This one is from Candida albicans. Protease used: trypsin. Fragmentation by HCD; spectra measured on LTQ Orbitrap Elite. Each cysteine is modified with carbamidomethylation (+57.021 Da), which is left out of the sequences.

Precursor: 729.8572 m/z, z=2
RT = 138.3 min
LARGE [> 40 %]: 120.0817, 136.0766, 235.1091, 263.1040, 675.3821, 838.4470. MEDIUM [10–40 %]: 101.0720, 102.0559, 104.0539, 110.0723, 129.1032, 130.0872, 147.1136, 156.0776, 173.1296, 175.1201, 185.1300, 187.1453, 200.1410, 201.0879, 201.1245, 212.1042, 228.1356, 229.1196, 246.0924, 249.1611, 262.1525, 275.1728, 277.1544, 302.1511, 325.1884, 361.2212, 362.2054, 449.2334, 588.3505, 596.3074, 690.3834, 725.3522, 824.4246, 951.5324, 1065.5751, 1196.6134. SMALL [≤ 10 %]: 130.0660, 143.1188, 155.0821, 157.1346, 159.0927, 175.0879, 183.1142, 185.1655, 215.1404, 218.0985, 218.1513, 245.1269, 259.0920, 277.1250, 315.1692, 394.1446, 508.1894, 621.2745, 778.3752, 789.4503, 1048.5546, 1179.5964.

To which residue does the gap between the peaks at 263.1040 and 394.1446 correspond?
The gap is 131.0406, which matches methionine (M), residue mass 131.0405.

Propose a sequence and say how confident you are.
- DFMNLYSNLVSR (near certain)

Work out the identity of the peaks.
| m/z | ion |
|---|---|
| 104.05 | immonium M |
| 120.08 | immonium F |
| 136.08 | immonium Y |
| 175.12 | y1 |
| 200.14 | internal NL-CO |
| 218.10 | internal MN-CO |
| 228.14 | internal NL |
| 235.11 | a2 |
| 245.13 | y2-NH3 |
| 246.09 | internal MN |
| 249.16 | internal LY-CO |
| 262.15 | y2 |
| 263.10 | b2 |
| 277.15 | internal LY |
| 315.17 | internal SNL |
| 361.22 | y3 |
| 394.14 | b3 |
| 508.19 | b4 |
| 588.35 | y5 |
| 621.27 | b5 |
| 675.38 | y6 |
| 838.45 | y7 |
| 951.53 | y8 |
| 1048.55 | y9-NH3 |
| 1065.58 | y9 |
| 1179.60 | y10-NH3 |
| 1196.61 | y10 |

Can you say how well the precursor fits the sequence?
We calculate m/z 729.8559, so the error is +1.7 ppm.

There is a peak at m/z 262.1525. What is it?
The peak at m/z 262.1525 belongs to y2, i.e. the last 2 residues (SR), charge 1+.